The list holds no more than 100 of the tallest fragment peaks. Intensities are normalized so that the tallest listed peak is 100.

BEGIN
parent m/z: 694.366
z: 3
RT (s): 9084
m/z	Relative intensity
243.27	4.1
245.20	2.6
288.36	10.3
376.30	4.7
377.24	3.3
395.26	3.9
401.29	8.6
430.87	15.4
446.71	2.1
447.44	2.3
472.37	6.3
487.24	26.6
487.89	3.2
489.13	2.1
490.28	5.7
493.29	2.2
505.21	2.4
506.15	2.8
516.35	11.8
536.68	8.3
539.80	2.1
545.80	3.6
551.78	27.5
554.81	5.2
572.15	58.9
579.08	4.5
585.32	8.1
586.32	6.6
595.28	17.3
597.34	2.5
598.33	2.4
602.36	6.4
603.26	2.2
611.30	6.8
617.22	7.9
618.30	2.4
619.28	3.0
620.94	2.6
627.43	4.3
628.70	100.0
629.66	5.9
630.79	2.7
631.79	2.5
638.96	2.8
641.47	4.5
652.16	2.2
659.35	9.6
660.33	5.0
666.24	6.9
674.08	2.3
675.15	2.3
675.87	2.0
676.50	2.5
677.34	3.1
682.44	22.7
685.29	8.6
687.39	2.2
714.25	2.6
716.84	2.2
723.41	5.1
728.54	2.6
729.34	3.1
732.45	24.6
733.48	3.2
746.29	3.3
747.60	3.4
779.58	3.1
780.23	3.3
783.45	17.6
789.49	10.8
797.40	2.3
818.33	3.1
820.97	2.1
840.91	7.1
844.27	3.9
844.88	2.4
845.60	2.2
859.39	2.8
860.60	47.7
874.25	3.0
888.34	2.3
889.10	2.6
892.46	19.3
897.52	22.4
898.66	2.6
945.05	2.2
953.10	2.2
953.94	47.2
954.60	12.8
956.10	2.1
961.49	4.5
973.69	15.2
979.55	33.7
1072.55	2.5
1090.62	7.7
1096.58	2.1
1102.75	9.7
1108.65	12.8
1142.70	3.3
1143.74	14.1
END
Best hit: (tmt)-ELLFGALESC(cam)DTDLLR (confident, 99%)
PTMs: a TMT 6/10/11-plex tag on the N-terminus and carbamidomethylation on C10
Formula: C88[13C]4H150N21[15N]O30S
Theoretical neutral mass: 2080.0713 Da
Explained intensity: 44%
Cleavages seen: 12 of 15
Protein match: ORC1/DEAH AAA+ ATPase domain-containing protein (PAPYR_6595, A0ABQ8UJA0)
Position in protein: 367-382
Taxon: Paratrimastix pyriformis
Fragment annotation:
mz,ion
288.36,y2
401.29,y3
516.35,y4
732.45,y6
892.46,y7
979.55,y8
490.28,y8++
1108.65,y9
554.81,y9++
472.37,b2
585.32,b3
789.49,b5
860.60,b6
430.87,b6++
973.69,b7
1102.75,b8
551.78,b8++
595.28,b9++
783.45,b12++
897.52,b14++
953.94,b15++
733.48,y6 13C

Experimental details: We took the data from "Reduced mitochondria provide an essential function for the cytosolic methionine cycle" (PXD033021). The sample was sourced from Paratrimastix pyriformis. Sample conditions: material: cells; tmt channels: differential centrifugation subcellular fractions (LOPIT). Proteins were proteolysed with trypsin. The spectra come from Orbitrap Fusion, and fragmentation was by CID. Fragment tolerance: 0.5 m/z.